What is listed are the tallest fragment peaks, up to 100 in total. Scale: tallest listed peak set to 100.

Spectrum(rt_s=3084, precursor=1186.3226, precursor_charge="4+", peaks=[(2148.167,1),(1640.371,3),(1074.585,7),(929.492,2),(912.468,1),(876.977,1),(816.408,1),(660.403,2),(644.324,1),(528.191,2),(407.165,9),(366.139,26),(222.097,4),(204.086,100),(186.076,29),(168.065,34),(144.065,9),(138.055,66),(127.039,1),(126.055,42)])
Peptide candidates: unknown

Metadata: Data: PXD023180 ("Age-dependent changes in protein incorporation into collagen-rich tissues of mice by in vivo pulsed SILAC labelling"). The sample material stems from Mus musculus. Bone/cartilage: DTT/IAA, 4 M GuHCl, trypsin; plasma and cryomilled skin: urea/SDS extraction, methanol/chloroform precipitation, trypsin; C18 SPE. Nano-LC (50 cm EASY-Spray, 60 min gradient) on Orbitrap Fusion Lumos or Q Exactive HF. Sample conditions: treatment: pulsed SILAC heavy lysine diet. The digestion used trypsin. Spectra were acquired by HCD fragmentation.